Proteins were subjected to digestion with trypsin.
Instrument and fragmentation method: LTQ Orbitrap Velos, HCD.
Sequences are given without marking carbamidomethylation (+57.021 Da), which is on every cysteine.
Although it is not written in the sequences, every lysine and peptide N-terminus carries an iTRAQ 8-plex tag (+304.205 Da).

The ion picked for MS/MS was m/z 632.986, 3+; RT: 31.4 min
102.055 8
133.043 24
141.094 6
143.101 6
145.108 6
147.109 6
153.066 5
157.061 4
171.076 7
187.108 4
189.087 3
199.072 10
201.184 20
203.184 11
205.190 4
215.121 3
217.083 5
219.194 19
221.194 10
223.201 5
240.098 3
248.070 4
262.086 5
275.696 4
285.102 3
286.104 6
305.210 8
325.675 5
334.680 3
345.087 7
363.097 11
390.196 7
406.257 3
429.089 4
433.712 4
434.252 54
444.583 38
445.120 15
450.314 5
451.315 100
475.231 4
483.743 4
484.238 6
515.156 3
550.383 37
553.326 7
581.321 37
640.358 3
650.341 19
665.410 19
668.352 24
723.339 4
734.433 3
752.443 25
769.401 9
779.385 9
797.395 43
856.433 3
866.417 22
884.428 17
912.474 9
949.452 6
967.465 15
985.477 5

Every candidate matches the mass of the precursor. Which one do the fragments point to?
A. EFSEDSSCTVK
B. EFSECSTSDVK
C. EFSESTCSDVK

C - EFSESTCSDVK. Matches (b and y ions) = 7 for A, 9 for B and 12 for C.

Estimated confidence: very strong, 99%
Fragment assignments:
  102.055 immonium E
  133.043 immonium C(cam)
  171.076 internal ST-H2O
  189.087 internal ST
  199.072 internal SE-H2O
  217.083 internal SE
  248.070 internal CS
  262.086 internal TC
  275.696 y2²⁺
  305.210 tag ion
  345.087 internal CSD-H2O
  363.097 internal CSD
  406.257 a1
  434.252 b1
  451.315 y1
  550.383 y2
  553.326 a2
  581.321 b2
  640.358 a3
  650.341 b3-H2O
  665.410 y3
  668.352 b3
  723.339 y10-H2O²⁺
  734.433 y4-H2O
  752.443 y4
  769.401 a4
  779.385 b4-H2O
  797.395 b4
  856.433 a5
  866.417 b5-H2O
  884.428 b5
  912.474 y5
  967.465 b6-H2O
  985.477 b6